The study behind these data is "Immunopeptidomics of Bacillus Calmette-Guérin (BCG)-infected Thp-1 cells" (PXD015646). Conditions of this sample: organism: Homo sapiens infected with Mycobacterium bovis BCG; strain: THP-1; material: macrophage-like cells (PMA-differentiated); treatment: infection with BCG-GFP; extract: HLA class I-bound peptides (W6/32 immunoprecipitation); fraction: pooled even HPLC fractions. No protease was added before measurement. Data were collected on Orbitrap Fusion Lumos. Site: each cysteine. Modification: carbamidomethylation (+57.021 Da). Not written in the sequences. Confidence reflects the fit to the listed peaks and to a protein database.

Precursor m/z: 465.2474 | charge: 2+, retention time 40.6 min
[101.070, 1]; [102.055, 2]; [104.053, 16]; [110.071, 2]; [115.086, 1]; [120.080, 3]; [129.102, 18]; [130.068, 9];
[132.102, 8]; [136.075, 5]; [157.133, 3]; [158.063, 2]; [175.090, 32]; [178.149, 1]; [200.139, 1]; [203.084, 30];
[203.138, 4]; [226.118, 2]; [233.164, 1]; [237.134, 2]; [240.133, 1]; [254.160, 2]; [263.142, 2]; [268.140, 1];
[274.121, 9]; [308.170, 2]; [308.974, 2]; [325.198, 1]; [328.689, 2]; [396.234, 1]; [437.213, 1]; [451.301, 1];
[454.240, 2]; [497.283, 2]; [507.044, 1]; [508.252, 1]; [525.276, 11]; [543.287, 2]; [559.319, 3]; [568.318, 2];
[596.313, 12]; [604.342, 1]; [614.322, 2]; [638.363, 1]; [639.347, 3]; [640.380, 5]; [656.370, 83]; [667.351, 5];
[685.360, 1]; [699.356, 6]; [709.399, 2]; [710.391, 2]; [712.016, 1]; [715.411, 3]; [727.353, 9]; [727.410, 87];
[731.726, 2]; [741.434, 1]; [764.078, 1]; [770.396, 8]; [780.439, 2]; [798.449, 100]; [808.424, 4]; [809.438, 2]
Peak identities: {"102.055": "imm(E)", "104.053": "imm(M)", "132.102": "y1", "175.090": "a2", "203.084": "b2", "203.138": "y2", "240.133": "AAP internal", "254.160": "PR internal", "274.121": "b3", "325.198": "APR internal", "328.689": "y6^2", "396.234": "AAPR internal", "454.240": "PRAE internal", "525.276": "PRAEA internal", "559.319": "y5", "638.363": "y6-H2O", "639.347": "y6-NH3", "656.370": "y6", "699.356": "a7", "709.399": "y7-H2O", "727.353": "b7", "727.410": "y7", "780.439": "y8-H2O", "798.449": "y8"}
Proposed peptide: MAAPRAEAL 99%
Modified residues: none
Calculated mass: 928.4800 Da
Protein: Neutrophil cytosol factor 4 (NCF4, Q15080)
Residues: 170-178
Measured neutral mass: 928.480 Da
Order not shown by the fragments: R5-E7